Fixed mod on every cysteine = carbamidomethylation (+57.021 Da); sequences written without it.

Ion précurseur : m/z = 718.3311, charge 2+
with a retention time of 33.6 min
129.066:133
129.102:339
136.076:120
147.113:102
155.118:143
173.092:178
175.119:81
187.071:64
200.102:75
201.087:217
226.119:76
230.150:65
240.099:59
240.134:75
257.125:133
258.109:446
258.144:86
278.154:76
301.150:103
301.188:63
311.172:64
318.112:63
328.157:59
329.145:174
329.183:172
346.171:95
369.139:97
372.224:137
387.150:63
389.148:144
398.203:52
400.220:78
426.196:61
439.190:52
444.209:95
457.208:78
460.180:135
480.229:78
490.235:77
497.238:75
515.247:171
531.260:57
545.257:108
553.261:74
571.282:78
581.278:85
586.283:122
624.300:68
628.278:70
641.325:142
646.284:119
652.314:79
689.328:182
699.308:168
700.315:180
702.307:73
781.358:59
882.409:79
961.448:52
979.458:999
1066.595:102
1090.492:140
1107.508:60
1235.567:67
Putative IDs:
- AEGAQPTEATAMMK: 0.99
PTMs: none | Calculated mass: 1434.6483 Da | Share of listed intensity explained: 54% | Bond coverage: 11 of 13 | Protein: Vitellogenin domain-containing protein (pum2, A0A8C4GTF6) | Position in protein: 989-1002 | Precursor neutral mass: 1434.648 Da
Annotation:
  129.066 int GA
  129.102 y1-H2O
  147.113 y1
  173.092 a2
  187.071 int EG
  200.102 int AQ
  201.087 b2
  226.119 int QP
  240.099 b3-H2O
  257.125 int GAQ
  258.109 b3
  278.154 y2
  301.150 a4
  329.145 b4
  398.203 int AQPT
  439.190 b5-H2O
  457.208 b5
  480.229 y4
  490.235 y9^2
  545.257 y10-H2O^2
  581.278 y5
  652.314 y6
  781.358 y7
  882.409 y8
  961.448 y9-H2O
  979.458 y9
  1090.492 y10-NH3
  1107.508 y10
  1235.567 y12

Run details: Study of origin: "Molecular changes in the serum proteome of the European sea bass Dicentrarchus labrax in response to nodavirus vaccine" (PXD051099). The biological material was derived from Dicentrarchus labrax. Sample details: material: blood serum. Peptides were generated by digestion with trypsin. Spectrometer: Orbitrap Exploris 480.